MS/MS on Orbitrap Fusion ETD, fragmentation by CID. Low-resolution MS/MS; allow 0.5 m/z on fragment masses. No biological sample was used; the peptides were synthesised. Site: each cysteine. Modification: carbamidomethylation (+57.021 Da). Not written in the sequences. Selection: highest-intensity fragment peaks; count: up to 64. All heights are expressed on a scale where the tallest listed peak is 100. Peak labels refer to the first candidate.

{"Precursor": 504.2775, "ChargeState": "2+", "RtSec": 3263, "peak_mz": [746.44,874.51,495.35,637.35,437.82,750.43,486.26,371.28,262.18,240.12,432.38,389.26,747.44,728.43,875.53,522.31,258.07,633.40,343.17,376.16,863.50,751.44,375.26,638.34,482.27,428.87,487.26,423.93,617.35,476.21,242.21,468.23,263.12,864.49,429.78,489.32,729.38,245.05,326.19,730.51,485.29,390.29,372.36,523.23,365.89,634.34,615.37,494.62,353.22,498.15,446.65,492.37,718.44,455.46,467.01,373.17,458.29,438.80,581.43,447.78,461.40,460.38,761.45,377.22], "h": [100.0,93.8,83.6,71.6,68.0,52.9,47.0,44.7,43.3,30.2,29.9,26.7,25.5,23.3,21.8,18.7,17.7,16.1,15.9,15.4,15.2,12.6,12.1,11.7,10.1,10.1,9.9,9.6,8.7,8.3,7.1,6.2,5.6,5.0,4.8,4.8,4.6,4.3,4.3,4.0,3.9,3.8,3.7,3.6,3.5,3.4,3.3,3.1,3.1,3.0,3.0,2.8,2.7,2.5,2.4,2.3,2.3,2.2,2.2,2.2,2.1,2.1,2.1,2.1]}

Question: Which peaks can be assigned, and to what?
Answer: y2 +KD 262.18, y3 +L 375.26, y4 +F 522.31, y5 +D 637.35, y6 +L 750.43, y7 +L 863.50, y7 2+ 432.38, b3 +GSL 258.07, b4 +L 371.28, b5 +D 486.26, b6 +F 633.40, b7 +L 746.44, b8 +K 874.51, b8 2+ 437.82, y2-NH3 245.05, b3-H2O 240.12, b4-H2O 353.22, b5-H2O 468.23, b6-H2O 615.37, b7-H2O 728.43, a5 458.29, a7 718.44, precursor-H2O 2+ 495.35, b4 13C 372.36, b5 13C 487.26, y4 13C 523.23, b6 13C 634.34, y5 13C 638.34, b7-H2O 13C 729.38, b7 13C 747.44, y6 13C 751.44, y7 13C 864.49, b8 13C 875.53

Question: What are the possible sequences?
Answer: GSLLDFLKD, very strong